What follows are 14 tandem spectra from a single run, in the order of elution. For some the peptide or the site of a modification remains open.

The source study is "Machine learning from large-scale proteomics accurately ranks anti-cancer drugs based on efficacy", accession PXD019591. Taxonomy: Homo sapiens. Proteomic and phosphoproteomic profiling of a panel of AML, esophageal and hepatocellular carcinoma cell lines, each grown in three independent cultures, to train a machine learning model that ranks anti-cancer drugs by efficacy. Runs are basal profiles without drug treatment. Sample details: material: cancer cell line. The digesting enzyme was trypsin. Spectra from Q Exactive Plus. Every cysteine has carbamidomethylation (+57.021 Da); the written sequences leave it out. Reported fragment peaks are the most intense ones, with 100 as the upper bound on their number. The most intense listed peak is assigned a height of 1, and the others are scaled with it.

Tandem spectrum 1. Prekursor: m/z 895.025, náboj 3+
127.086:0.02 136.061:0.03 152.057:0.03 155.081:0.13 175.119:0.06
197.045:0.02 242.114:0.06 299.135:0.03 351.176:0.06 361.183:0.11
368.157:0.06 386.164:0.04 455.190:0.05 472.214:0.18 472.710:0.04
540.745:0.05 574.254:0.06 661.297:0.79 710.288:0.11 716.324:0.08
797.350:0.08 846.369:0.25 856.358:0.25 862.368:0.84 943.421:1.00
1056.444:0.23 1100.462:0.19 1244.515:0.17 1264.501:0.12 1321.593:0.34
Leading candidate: PGSGSSSGSSNSGSQPGSHPGSQS(ph)GSGER
Confidence: weak, 45%
Also possible: PGSGSSSGSSNSGSQPGSHPGSQSGS(ph)GER [very weak, 35%]; PGSGSSSGSSNSGSQPGSHPGS(ph)QSGSGER [very weak, 5%]
Taxon: Homo sapiens
Fragment annotation (best match): 127.086 [a2]; 155.081 [b2]; 175.119 [y1]; 242.114 [b3]; 299.135 [b4]; 361.183 [y3]; 368.157 [b5-H2O]; 386.164 [b5]; 455.190 [b6-H2O]; 472.214 [y10-H3PO4++]; 540.745 [y11-H3PO4++]; 574.254 [y6-H3PO4]; 661.297 [y14-H3PO4++]; 710.288 [y14++]; 797.350 [y17-H3PO4++]; 846.369 [y9-H3PO4]; 862.368 [p-H3PO4+++]; 943.421 [y10-H3PO4]; 1100.462 [y24-H3PO4++]; 1244.515 [y28-H3PO4++]; 1264.501 [b15]; 1321.593 [y14-H3PO4]

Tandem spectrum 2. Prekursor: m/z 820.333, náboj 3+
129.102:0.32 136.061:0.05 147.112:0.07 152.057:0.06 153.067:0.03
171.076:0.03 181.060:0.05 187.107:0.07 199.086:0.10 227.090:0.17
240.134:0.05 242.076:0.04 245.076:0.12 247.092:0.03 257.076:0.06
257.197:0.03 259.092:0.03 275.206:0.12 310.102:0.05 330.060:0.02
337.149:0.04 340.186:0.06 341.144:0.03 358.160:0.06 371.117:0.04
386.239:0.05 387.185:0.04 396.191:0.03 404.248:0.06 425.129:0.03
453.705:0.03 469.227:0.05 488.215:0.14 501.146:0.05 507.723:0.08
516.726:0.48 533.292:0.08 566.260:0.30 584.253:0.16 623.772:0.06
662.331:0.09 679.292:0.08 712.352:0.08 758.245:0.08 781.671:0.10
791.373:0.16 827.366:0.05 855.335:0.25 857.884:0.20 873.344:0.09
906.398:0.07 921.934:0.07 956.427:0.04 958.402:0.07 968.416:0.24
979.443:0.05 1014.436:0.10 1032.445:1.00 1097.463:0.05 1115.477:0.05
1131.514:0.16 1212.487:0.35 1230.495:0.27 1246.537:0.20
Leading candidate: no reliable match

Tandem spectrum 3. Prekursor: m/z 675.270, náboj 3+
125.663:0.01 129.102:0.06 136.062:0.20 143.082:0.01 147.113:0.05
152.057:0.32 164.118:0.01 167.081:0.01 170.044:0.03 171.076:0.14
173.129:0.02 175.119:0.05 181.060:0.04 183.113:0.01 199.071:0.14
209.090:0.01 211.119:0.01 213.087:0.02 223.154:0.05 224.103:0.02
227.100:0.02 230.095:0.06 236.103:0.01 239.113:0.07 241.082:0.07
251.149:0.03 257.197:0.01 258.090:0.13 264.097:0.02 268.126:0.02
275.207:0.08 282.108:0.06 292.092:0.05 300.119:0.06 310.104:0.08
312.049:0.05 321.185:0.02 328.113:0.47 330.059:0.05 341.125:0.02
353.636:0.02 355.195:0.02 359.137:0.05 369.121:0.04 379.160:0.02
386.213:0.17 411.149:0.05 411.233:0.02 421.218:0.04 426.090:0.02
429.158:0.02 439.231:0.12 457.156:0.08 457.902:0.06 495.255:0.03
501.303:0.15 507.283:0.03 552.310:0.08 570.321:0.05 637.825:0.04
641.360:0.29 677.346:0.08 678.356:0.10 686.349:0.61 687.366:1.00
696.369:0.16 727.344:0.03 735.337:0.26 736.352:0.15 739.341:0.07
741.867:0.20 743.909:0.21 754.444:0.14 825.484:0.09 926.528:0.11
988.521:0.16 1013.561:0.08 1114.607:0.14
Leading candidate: none found

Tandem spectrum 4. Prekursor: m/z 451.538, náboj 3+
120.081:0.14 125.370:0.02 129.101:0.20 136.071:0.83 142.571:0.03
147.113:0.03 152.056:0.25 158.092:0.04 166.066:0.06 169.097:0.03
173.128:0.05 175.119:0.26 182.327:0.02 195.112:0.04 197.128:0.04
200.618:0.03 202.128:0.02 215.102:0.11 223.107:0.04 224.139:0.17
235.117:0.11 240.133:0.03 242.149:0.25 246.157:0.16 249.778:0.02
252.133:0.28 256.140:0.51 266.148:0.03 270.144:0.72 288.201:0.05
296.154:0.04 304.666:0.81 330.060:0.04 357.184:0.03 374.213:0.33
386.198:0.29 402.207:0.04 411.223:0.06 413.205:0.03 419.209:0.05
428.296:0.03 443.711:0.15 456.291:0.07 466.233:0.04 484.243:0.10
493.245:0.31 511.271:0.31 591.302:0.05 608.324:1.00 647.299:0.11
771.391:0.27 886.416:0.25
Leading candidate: SS(ph)LVDYPHQAR
Confidence: weak, 60%
Also possible: S(ph)SLVDYPHQAR [weak, 40%]
Taxon: Homo sapiens
Fragment annotation (best match): 158.092 [y1-NH3]; 175.119 [y1]; 215.102 [internal VD]; 235.117 [internal PH]; 246.157 [y2]; 256.140 [y4++]; 270.144 [b3-H3PO4]; 296.154 [y5-NH3++]; 304.666 [y5++]; 357.184 [y3-NH3]; 374.213 [y3]; 386.198 [y6++]; 443.711 [y7++]; 484.243 [b5-H3PO4]; 493.245 [y8++]; 511.271 [y4]; 591.302 [y5-NH3]; 608.324 [y5]; 647.299 [b6-H3PO4]; 771.391 [y6]; 886.416 [y7]

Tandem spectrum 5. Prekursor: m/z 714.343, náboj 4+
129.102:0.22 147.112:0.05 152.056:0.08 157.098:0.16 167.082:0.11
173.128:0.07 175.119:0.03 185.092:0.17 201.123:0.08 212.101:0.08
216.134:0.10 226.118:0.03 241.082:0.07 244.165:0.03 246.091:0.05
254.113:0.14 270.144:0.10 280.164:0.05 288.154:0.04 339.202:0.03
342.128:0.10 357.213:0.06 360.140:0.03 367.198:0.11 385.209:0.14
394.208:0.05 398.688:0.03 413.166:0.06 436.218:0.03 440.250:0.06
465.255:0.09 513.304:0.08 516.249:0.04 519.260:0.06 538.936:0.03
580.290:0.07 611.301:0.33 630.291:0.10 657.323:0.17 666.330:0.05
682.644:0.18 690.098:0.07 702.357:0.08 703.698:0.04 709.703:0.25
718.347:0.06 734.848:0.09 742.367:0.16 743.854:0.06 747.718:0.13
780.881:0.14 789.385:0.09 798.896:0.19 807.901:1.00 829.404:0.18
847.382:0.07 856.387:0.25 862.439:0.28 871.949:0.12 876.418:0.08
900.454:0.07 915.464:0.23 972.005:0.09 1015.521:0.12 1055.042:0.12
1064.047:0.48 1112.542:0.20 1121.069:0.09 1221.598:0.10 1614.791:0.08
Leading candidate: PSSLMNPSLSKPNIS(ph)PSHSRPPGGSDK
Confidence: very strong, 99%
Also possible: none
Elemental formula: C117H193N36O43PS | Taxon: Homo sapiens
Fragment annotation: 129.102 [y1-H2O]; 147.112 [y1]; 157.098 [a2]; 167.082 [b2-H2O]; 173.128 [internal SL-CO]; 185.092 [b2]; 201.123 [internal SL]; 212.101 [internal NP]; 216.134 [internal SK]; 246.091 [internal MN]; 254.113 [b3-H2O]; 270.144 [internal SSL-H2O]; 288.154 [internal SSL]; 357.213 [a4]; 367.198 [b4-H2O]; 385.209 [b4]; 513.304 [internal PSLSK]; 516.249 [b5]; 519.260 [y10++]; 611.301 [y12++]; 630.291 [b6]; 657.323 [y7]; 702.357 [y14-H3PO4++]; 742.367 [y21+++]; 807.901 [y16-H3PO4++]; 871.949 [y17-H3PO4++]; 900.454 [y9]; 915.464 [y18-H3PO4++]; 972.005 [y19-H3PO4++]; 1015.521 [y20-H3PO4++]; 1064.047 [y21-H3PO4++]; 1121.069 [y22-H3PO4++]; 1221.598 [y12]; 1614.791 [y16-H3PO4]

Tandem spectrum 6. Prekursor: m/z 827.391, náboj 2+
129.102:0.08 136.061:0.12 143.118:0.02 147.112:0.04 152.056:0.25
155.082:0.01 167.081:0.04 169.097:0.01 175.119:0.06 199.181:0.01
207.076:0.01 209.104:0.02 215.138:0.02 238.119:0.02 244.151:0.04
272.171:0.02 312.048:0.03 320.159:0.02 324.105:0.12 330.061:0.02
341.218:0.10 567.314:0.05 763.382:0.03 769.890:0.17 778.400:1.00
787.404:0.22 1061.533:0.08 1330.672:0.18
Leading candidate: RS(ph)PTAPSVFSPTGNR
Confidence: moderate, 65%
Also possible: none of these [very weak, 35%]
Fragment annotation: 169.097 [internal AP]; 175.119 [y1]; 324.105 [b2]; 1061.533 [y10]; 1330.672 [y13]

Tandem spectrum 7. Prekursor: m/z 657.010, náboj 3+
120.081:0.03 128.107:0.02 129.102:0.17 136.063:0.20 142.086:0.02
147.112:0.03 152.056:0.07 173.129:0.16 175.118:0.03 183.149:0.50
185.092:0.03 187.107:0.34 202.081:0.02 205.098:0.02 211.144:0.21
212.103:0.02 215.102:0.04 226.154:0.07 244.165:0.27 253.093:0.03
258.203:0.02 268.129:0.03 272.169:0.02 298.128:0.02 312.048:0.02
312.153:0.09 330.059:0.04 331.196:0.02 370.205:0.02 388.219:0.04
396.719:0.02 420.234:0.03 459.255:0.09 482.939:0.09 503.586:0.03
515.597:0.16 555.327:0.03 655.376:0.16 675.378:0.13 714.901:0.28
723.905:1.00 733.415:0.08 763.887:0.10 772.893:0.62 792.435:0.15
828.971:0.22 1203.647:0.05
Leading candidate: DVPLPSTIRPAS(ph)PVAGSPK
Confidence: strong, 90%
Also possible: DVPLPS(ph)TIRPASPVAGSPK [very weak, 5%]
Elemental formula: C84H142N23O29P | Taxon: Homo sapiens | Peptide ends: one end was not made by the enzyme
Fragment annotation (best match): 129.102 [y1-H2O]; 147.112 [y1]; 183.149 [internal PL-CO]; 185.092 [internal PS]; 187.107 [a2]; 211.144 [internal PL]; 215.102 [b2]; 226.154 [y2-H2O]; 244.165 [y2]; 312.153 [b3]; 331.196 [y3]; 370.205 [y4-H2O]; 388.219 [y4]; 459.255 [y5]; 555.327 [internal PSTIR]; 655.376 [y7]; 675.378 [y14-H3PO4++]; 723.905 [y15-H3PO4++]; 763.887 [y15-H2O++]; 772.893 [y15++]; 828.971 [y17-H3PO4++]

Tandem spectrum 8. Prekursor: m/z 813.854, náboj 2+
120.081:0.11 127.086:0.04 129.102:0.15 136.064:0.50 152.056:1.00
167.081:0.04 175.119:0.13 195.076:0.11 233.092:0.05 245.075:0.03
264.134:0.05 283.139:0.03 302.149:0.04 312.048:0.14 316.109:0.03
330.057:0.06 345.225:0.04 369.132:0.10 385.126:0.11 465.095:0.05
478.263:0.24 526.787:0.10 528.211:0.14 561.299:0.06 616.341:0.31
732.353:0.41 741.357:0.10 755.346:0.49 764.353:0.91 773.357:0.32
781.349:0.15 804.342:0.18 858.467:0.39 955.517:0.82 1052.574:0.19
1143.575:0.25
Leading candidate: EDYS(ph)PPPSLSEVAR
Confidence: very strong, 99%
Also possible: none
Elemental formula: C67H104N17O28P | Taxon: Homo sapiens | Peptide ends: one end was not made by the enzyme
Fragment annotation: 175.119 [y1]; 245.075 [b2]; 345.225 [y3]; 478.263 [y9++]; 526.787 [y10++]; 561.299 [y5]; 858.467 [y8]; 955.517 [y9]; 1052.574 [y10]

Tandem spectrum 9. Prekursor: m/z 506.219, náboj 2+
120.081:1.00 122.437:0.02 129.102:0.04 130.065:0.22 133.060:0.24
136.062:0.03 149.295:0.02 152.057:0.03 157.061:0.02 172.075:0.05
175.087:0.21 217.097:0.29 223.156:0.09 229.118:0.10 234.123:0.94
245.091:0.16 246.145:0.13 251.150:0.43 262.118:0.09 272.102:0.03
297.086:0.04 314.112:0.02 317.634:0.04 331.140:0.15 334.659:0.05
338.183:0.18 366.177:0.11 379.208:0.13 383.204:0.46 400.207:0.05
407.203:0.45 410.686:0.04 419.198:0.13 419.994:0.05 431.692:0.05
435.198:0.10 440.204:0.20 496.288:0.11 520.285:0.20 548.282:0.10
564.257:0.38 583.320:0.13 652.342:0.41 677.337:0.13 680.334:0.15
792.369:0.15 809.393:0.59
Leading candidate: NFS(ph)SLHLN
Confidence: very strong, 99%
Also possible: none
Elemental formula: C41H63N12O16P | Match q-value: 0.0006 | Taxon: Homo sapiens | Peptide ends: one end was not made by the enzyme
Fragment annotation: 120.081 [imm. F]; 133.060 [y1]; 223.156 [internal LH-CO]; 229.118 [y2-NH3]; 234.123 [a2]; 245.091 [b2-NH3]; 246.145 [y2]; 251.150 [internal LH]; 262.118 [b2]; 331.140 [b3-H3PO4]; 334.659 [b6-H3PO4++]; 338.183 [internal SLH]; 366.177 [y3-NH3]; 383.204 [y3]; 400.207 [y7-H3PO4++]; 496.288 [y4]; 583.320 [y5]; 652.342 [y6-H3PO4]

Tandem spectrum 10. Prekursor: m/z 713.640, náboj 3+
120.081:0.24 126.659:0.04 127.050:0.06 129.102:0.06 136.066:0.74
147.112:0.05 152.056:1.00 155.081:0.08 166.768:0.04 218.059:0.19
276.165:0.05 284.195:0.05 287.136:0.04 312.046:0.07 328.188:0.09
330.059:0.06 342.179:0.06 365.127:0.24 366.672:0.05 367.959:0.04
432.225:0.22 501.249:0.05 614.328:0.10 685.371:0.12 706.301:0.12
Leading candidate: CGFPPFYSNTGQAIS(ph)PGMK
Confidence: strong, 90%
Also possible: none
Elemental formula: C92H136N23O30PS2 | Taxon: Homo sapiens | Peptide ends: one end was not made by the enzyme
Fragment annotation: 120.081 [imm. F]; 129.102 [y1-H2O]; 147.112 [y1]; 218.059 [b2]; 287.136 [internal TGQ]; 342.179 [internal FPP]; 365.127 [b3]; 432.225 [y4]; 501.249 [y5-H3PO4]; 614.328 [y6-H3PO4]; 685.371 [y7-H3PO4]; 706.301 [b6]

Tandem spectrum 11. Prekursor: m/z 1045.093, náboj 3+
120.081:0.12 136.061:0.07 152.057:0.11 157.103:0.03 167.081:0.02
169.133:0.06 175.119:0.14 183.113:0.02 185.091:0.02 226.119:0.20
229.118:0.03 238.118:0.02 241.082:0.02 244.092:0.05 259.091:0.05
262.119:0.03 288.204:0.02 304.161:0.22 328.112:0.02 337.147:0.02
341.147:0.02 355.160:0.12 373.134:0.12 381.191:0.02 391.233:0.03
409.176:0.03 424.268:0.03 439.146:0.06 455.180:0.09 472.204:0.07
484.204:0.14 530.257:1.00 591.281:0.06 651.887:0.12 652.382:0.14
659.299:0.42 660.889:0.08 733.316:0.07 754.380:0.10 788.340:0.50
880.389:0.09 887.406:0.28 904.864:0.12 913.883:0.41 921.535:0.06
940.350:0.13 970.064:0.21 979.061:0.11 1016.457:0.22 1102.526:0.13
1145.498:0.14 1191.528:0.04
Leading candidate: QDEVFGGFVTEPQEES(ph)EEEVEEPEER
Confidence: very strong, 98%
Also possible: none
Elemental formula: C129H190N31O58P | Taxon: Homo sapiens | Peptide ends: one end was not made by the enzyme
Fragment annotation: 120.081 [imm. F]; 175.119 [y1]; 226.119 [internal PQ]; 229.118 [internal EV]; 241.082 [internal EE-H2O]; 244.092 [b2]; 259.091 [internal EE]; 262.119 [internal FGG]; 304.161 [y2]; 355.160 [internal EPQ]; 373.134 [b3]; 455.180 [b4-NH3]; 472.204 [b4]; 484.204 [internal EPQE]; 530.257 [y4]; 659.299 [y5]; 733.316 [b7]; 788.340 [y6]; 880.389 [b8]; 887.406 [y7]; 913.883 [y15-H3PO4++]; 1016.457 [y8]; 1145.498 [y9]; 1191.528 [b11-H2O]

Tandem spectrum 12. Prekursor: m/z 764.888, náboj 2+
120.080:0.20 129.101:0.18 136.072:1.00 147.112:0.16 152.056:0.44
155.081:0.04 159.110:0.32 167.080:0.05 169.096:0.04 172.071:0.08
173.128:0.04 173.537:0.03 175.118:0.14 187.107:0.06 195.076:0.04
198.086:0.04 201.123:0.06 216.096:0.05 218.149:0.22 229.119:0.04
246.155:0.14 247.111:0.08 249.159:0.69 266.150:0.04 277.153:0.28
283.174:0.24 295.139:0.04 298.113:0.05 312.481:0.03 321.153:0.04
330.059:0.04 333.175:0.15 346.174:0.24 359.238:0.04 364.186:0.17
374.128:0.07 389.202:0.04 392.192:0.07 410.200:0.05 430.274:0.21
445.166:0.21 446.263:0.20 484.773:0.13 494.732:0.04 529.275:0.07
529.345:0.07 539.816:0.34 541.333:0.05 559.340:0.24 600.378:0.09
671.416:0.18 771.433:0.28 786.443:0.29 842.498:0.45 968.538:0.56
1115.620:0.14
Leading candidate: YLSVGS(ph)PSVLLDAK
Confidence: very strong, 99%
Also possible: none
Elemental formula: C66H110N15O24P | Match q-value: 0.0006 | Taxon: Homo sapiens | Peptide ends: one end was not made by the enzyme
Fragment annotation: 129.101 [y1-H2O]; 147.112 [y1]; 201.123 [y2-NH3]; 218.149 [y2]; 249.159 [a2]; 277.153 [b2]; 333.175 [y3]; 346.174 [b3-H2O]; 364.186 [b3]; 446.263 [y4]; 484.773 [y10-H3PO4++]; 541.333 [y5-H2O]; 559.340 [y5]; 842.498 [y8]; 968.538 [y10-H3PO4]

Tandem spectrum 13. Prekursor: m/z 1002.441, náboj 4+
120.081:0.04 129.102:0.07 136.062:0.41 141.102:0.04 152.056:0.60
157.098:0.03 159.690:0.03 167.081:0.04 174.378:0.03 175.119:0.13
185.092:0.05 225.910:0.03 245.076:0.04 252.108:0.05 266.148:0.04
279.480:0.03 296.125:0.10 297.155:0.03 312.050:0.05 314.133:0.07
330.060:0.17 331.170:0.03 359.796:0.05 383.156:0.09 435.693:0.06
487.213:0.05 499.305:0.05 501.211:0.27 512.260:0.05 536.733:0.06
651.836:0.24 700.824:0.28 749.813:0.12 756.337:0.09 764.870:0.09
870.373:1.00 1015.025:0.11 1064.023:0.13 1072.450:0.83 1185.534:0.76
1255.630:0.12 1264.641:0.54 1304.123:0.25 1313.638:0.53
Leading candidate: HNLFEDNMALPS(ph)ESVSSLTDLKPPTGS(ph)NQAS(ph)PARR
Confidence: very weak, 15%
Also possible: HNLFEDNMALPSES(ph)VSSLTDLKPPTGS(ph)NQAS(ph)PARR [very weak, 15%]; HNLFEDNMALPSESVS(ph)SLTDLKPPTGS(ph)NQAS(ph)PARR [very weak, 10%]; HNLFEDNMALPSESVSS(ph)LTDLKPPTGS(ph)NQAS(ph)PARR [very weak, 10%]; none of these [weak, 50%]
Fragment annotation (best match): 120.081 [imm. F]; 175.119 [y1]; 245.076 [internal ED]; 252.108 [b2]; 435.693 [b7++]; 499.305 [y4]; 501.211 [b8++]; 512.260 [b4]; 536.733 [b9++]; 700.824 [y13-H3PO4++]; 749.813 [y13++]; 756.337 [b6]; 764.870 [y14-H3PO4++]; 870.373 [b7]; 1072.450 [b9]; 1185.534 [b10]

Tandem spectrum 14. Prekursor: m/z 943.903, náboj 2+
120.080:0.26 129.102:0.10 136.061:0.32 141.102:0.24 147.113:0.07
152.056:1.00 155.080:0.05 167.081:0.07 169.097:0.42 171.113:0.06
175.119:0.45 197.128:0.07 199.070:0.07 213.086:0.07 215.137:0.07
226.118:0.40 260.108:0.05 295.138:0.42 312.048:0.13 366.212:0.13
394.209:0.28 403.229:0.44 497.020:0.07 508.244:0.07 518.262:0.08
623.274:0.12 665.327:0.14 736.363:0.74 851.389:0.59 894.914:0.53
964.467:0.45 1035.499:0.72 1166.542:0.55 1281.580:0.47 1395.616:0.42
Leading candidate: PAGS(ph)VNDMALDAFDLDR
Confidence: very strong, 99%
Also possible: none
Elemental formula: C76H120N21O31PS | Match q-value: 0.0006 | Taxon: Homo sapiens
Fragment annotation: 120.080 [imm. F]; 141.102 [a2]; 169.097 [b2]; 175.119 [y1]; 226.118 [b3]; 295.138 [b4-H3PO4]; 394.209 [b5-H3PO4]; 403.229 [y3]; 508.244 [b6-H3PO4]; 518.262 [y4]; 623.274 [b7-H3PO4]; 665.327 [y5]; 736.363 [y6]; 851.389 [y7]; 894.914 [p-H3PO4++]; 964.467 [y8]; 1035.499 [y9]; 1166.542 [y10]; 1281.580 [y11]; 1395.616 [y12]